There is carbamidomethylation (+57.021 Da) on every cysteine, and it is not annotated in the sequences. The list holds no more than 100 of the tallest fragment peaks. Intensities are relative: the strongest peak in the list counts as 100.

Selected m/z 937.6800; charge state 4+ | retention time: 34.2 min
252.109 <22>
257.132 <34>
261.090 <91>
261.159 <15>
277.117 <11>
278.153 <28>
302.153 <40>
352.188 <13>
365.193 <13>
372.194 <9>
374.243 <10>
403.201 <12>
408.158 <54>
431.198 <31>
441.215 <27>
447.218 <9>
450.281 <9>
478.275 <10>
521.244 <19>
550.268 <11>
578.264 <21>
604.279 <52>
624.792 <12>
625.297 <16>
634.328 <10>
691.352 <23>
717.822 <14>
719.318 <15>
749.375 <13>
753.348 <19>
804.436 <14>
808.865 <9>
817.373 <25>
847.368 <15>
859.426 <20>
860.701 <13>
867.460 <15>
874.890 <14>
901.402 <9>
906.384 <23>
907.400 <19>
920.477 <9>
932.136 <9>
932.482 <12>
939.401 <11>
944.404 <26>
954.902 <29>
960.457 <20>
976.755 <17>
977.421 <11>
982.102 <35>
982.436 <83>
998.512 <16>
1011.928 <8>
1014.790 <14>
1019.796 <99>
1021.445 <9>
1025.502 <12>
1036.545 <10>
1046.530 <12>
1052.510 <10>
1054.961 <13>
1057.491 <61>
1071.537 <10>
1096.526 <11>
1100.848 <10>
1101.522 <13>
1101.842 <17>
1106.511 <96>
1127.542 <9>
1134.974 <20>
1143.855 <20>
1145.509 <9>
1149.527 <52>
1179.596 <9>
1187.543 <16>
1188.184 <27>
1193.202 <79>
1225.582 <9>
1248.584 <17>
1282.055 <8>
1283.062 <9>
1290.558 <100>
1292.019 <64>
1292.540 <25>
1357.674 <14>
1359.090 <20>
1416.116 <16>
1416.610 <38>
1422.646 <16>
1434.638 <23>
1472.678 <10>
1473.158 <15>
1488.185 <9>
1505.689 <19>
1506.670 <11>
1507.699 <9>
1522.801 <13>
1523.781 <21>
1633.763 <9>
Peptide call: AVMEFLLLNHPVDCSICDQAGECKLQDYYMK
Reliability: 99%
Other possibilities: n/a
Modified residues: only the fixed ones
Molecular formula: C162H251N41O51S5
Theoretical neutral mass: 3746.6911 Da
Precursor mass error: -0.1 ppm
Explained intensity: 70%
Measured neutral mass: 3746.691 Da
Residues the ladder does not order: A1-V2, P11-D13, S15-I16, G21-E22, C23-K24, M30-K31
Peaks accounted for:
- y2, 278.15
- y3, 441.22
- y4, 604.28
- y5, 719.32
- y6, 847.37
- y7, 960.46
- y9, 1248.58
- y9^2, 624.79
- y11, 1434.64
- y11^2, 717.82
- y12, 1505.69
- y12^2, 753.35
- y13, 1633.76
- y13^2, 817.37
- y14^2, 874.89
- y15^2, 954.90
- y17^2, 1054.96
- y18^2, 1134.97
- y21^2, 1290.56
- y21^3, 860.70
- y22^2, 1359.09
- y22^3, 906.38
- y23^2, 1416.12
- y23^3, 944.40
- y24^3, 982.10
- y25^3, 1019.80
- y26^3, 1057.49
- y27^3, 1106.51
- y28^3, 1149.53
- y29^3, 1193.20
- b3, 302.15
- b4, 431.20
- b5, 578.26
- b6, 691.35
- b7, 804.44
- b16^2, 920.48
- y8-NH3, 1071.54
- y11-H2O, 1416.61
- y13-NH3^2, 808.87
- y21-NH3^2, 1282.06
- b26-NH3^2, 1506.67
- a4, 403.20
- a5, 550.27
- internal NH, 252.11
- internal ME, 261.09
- internal FL, 261.16
- internal EF, 277.12
- internal LNH, 365.19
- internal FLL, 374.24
- internal MEF, 408.16
- internal MEFL, 521.24
- y9^2+i, 625.30
- y24^3+i, 982.44

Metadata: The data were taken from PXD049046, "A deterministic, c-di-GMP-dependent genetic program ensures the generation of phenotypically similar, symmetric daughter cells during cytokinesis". The sample was taken from Myxococcus xanthus. Experimental condition: material: cells; treatment: biotin 100 µM and cephalexin 35 µg/ml; time: 4 h; medium: 1% CTT liquid medium; extract: streptavidin enrichment of biotinylated proteins, on-bead tryptic digest. The protease used was trypsin. Measured on Orbitrap Exploris 480 (HCD).